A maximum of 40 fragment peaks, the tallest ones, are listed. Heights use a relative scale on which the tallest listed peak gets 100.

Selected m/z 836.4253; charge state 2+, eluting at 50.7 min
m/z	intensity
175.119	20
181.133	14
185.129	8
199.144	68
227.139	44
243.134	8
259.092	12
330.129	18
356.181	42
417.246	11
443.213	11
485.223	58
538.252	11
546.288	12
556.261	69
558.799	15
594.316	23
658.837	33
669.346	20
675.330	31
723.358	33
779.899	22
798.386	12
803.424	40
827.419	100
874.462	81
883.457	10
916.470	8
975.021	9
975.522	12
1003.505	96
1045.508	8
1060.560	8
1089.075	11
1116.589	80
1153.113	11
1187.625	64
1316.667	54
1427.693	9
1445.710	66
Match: [+42.0106]-ALEEALEAKEELER [99%]
Monoisotopic mass: 1670.8363 Da; Mass error: -0.1 ppm; Matched intensity: 93%; Protein: Myosin-11 (MYH11, P35749); Precursor neutral mass: 1670.836 Da
Annotation: 175.119 -> y1, 185.129 -> int AL, 199.144 -> a2, 227.139 -> b2, 243.134 -> int LE, 259.092 -> int EE, 330.129 -> int EEA, 356.181 -> b3, 417.246 -> y3, 443.213 -> int LEEA, 485.223 -> b4, 538.252 -> b5-H2O, 546.288 -> y4, 556.261 -> b5, 558.799 -> y9(2+), 594.316 -> y10(2+), 658.837 -> y11(2+), 669.346 -> b6, 675.330 -> y5, 723.358 -> y12(2+), 779.899 -> y13(2+), 798.386 -> b7, 803.424 -> y6, 827.419 -> prec-H2O(2+), 874.462 -> y7, 1003.505 -> y8, 1116.589 -> y9, 1187.625 -> y10, 1316.667 -> y11, 1427.693 -> y12-H2O, 1445.710 -> y12

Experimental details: The sample was sourced from Homo sapiens. The proteins were cleaved with trypsin. The method of fragmentation was HCD.